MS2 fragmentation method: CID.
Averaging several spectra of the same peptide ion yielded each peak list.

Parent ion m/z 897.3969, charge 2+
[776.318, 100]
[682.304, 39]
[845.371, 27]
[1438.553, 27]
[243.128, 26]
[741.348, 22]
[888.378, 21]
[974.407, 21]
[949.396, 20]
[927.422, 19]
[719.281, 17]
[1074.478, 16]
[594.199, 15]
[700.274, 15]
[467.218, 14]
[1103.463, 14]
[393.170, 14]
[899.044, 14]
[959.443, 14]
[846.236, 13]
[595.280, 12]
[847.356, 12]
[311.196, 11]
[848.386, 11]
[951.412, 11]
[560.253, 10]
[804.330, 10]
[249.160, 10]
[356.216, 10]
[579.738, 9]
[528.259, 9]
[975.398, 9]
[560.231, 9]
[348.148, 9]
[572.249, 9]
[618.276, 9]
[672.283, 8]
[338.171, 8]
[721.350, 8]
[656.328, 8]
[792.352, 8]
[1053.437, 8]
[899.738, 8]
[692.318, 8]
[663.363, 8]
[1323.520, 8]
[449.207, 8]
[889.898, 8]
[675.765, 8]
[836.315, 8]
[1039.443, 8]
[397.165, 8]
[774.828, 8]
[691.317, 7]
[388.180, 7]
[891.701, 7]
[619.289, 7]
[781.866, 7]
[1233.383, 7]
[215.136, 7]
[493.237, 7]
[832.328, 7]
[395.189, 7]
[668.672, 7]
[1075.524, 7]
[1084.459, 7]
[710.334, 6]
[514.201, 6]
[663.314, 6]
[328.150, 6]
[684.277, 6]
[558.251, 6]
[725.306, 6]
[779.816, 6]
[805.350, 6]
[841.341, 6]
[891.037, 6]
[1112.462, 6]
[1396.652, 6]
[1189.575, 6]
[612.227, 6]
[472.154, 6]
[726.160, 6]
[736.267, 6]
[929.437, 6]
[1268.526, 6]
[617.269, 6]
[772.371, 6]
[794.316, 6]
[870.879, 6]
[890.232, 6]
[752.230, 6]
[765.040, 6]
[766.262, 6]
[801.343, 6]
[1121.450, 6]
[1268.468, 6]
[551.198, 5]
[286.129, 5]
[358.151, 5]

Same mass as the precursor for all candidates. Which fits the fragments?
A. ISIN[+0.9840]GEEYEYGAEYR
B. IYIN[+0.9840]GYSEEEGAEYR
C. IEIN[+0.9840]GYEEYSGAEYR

C fits best. In terms of matched b and y ions, the counts are 3 for A, 3 for B and 16 for C.

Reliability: 99%
Explained peaks: 215.136: a2, 243.128: b2, 338.171: y2, 356.216: b3, 358.151: int. EIN[+0.9840], 449.207: y3-H2O, 467.218: y3, 528.259: b5, 595.280: y5, 682.304: y6, 691.317: b6, 776.318: y13 2+, 832.328: y14-NH3 2+, 845.371: y7, 888.378: p-H2O 2+, 949.396: b8, 974.407: y8, 975.398: y8 13C, 1084.459: a9, 1103.463: y9, 1112.462: b9, 1323.520: y11, 1438.553: y12